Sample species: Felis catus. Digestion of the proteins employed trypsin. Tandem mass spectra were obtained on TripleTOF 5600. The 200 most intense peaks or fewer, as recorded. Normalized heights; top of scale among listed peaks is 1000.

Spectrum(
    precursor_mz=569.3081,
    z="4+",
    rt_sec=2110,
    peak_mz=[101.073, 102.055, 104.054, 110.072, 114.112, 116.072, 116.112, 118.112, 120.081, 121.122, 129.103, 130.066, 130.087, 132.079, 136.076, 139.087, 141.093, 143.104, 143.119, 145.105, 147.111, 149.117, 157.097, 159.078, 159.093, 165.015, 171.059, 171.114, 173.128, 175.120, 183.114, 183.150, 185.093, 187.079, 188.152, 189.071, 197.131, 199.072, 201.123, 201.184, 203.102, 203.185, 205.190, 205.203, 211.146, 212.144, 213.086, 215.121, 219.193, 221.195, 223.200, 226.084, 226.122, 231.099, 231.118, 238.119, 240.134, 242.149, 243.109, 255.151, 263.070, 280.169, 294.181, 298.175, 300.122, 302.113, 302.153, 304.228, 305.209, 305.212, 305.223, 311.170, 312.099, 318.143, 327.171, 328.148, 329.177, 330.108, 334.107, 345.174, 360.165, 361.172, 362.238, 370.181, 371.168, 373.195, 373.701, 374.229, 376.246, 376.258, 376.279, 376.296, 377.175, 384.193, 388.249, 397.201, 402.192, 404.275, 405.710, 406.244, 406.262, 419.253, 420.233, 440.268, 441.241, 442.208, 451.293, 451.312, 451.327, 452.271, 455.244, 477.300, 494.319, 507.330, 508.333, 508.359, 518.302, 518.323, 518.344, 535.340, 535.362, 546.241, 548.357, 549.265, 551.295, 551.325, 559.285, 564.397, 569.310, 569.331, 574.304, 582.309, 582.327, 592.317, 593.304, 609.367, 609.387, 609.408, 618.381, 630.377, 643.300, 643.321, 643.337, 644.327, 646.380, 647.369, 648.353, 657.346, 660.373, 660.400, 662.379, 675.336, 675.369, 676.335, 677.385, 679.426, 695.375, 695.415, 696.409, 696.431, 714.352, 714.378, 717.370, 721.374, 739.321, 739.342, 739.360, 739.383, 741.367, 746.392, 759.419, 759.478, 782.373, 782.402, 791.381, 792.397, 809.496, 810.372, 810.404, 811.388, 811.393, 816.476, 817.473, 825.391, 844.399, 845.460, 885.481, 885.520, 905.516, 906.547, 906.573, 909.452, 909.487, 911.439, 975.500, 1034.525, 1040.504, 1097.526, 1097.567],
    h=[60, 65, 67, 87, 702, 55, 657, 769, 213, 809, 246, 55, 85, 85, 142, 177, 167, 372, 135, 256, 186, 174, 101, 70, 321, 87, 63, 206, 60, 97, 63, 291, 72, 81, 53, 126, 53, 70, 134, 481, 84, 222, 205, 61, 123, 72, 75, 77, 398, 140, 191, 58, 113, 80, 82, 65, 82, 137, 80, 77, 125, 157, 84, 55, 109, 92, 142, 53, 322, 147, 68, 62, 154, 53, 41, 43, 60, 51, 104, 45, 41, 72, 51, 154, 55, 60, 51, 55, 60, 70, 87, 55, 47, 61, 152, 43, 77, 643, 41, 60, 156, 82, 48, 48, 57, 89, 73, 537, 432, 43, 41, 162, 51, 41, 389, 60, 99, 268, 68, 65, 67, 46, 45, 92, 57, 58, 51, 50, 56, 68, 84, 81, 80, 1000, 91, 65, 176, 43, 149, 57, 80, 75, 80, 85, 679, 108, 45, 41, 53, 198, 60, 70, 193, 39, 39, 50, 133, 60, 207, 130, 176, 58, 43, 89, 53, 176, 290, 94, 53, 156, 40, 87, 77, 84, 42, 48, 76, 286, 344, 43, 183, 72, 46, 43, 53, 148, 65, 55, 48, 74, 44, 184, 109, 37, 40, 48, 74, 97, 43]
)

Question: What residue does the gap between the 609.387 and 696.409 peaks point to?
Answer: Difference 87.022, in line with serine (S) (residue mass 87.032).

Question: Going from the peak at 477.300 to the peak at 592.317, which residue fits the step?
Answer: The distance between the peaks is 115.017, which fits the residue mass of aspartate (D), 115.027.

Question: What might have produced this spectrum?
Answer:
* [+304.2054]-TADM[+15.9949]AVMGLASPLSTGK[+304.2054], 90%

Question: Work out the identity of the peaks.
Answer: 104.054 (immonium M), 114.112 (tag reporter), 116.112 (tag reporter), 118.112 (tag reporter), 121.122 (tag reporter), 242.149 (GLA internal), 298.175 (SPL internal), 302.153 (AVM internal), 305.212 (whole tag), 334.107 (ADM[+15.9949] internal), 406.262 (b1), 451.312 (y1), 477.300 (b2), 508.333 (y2), 569.310 (precursor 4+), 574.304 (b3-H2O), 592.317 (b3), 609.387 (y3), 696.409 (y4), 739.360 (b4), 746.392 (b5-CH4SO), 759.419 (y13-H2O 2+), 782.402 (a5), 792.397 (b5-H2O), 809.496 (y5), 810.404 (b5), 845.460 (b6-CH4SO), 906.547 (y6), 909.452 (b6), 1040.504 (b7), 1097.526 (b8)

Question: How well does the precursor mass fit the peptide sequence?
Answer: The computed m/z is 569.3128; the error is therefore -8.2 ppm.

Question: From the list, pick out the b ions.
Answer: b1, b2, b3, b4, b5, b6, b7 and b8.

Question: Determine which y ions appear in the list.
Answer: y1, y2, y3, y4, y5 and y6.

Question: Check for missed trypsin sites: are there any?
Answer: Zero.